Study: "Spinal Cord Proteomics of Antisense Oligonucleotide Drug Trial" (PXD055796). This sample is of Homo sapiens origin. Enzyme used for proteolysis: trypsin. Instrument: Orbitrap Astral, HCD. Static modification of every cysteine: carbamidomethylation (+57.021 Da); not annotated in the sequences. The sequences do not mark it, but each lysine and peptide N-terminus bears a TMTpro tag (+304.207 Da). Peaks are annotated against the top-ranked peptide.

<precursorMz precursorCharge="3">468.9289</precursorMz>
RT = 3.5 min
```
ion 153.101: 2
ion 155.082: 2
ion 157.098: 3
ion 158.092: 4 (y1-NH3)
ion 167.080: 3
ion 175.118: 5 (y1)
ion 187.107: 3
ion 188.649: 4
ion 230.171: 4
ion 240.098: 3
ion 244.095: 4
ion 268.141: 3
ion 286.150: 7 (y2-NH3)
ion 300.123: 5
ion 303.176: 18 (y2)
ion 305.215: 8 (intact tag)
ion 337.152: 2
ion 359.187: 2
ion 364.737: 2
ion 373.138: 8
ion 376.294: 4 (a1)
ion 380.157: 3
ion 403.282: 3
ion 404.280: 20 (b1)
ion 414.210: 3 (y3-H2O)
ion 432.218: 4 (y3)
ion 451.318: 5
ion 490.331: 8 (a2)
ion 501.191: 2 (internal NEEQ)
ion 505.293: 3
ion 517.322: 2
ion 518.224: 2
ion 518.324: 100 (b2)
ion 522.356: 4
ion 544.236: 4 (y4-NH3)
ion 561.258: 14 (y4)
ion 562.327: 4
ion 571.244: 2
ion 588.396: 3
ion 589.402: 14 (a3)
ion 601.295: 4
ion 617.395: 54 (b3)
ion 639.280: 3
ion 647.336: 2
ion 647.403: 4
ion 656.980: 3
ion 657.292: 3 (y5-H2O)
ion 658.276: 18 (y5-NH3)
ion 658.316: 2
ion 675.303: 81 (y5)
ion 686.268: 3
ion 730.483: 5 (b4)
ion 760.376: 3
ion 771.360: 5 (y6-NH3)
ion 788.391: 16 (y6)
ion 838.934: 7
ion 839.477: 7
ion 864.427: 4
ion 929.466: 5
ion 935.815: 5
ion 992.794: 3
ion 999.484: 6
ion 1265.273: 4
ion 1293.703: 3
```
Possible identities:
1) VNVLNEEQR [99%]
Modified residues: only the fixed ones
Elemental formula: C53[13C]7H102N16[15N]2O20
Monoisotopic mass: 1403.7693 Da
Precursor error: -3.2 ppm
Share of listed intensity explained: 73%
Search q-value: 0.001
Protein: Catalase (CAT, P04040)
Protein's organism: Homo sapiens
Observed mass: 1403.765 Da